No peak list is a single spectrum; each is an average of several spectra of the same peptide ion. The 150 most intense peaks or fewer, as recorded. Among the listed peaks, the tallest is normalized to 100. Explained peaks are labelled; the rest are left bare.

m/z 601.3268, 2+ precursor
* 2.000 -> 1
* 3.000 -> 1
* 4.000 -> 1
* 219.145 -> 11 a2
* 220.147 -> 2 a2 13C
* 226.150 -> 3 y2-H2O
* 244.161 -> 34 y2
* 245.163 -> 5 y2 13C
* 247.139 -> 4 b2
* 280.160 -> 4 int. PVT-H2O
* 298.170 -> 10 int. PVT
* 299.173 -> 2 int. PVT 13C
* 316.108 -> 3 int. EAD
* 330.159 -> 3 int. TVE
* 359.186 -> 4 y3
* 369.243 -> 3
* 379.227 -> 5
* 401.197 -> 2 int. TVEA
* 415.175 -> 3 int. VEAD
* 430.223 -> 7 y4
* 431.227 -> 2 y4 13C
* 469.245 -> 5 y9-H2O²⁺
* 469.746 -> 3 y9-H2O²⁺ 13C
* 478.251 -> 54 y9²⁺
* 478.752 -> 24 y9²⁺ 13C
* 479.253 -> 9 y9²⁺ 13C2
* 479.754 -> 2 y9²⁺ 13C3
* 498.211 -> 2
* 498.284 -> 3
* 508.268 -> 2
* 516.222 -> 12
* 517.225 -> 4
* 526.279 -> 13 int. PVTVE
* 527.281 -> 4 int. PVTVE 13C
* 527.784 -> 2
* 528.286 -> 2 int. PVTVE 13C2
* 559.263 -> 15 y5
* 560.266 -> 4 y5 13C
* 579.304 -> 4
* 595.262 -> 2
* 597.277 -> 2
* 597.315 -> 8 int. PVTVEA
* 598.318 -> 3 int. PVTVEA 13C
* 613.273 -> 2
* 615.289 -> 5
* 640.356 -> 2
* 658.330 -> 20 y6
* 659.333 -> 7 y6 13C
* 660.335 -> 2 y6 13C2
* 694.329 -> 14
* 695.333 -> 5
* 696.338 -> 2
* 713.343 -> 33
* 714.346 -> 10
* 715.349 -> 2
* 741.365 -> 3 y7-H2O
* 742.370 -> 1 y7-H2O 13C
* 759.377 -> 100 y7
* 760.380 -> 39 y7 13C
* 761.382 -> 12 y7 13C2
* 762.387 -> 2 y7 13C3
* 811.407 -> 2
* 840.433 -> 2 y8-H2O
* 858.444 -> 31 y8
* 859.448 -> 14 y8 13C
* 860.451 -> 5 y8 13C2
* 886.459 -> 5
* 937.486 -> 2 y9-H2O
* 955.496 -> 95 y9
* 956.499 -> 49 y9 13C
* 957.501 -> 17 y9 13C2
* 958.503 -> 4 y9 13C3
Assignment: FVPVTVEADPK (confidence 0.99)
Chemical formula: C56H88N12O17 | Calculated mass: 1200.6390 Da | Matched intensity: 84% | Protein match: DIMBOA UDP-glucosyltransferase BX9 (BX9, B4G072) | Protein positions: 61-71

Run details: Sample origin: Zea mays. Precursors were fragmented using CID.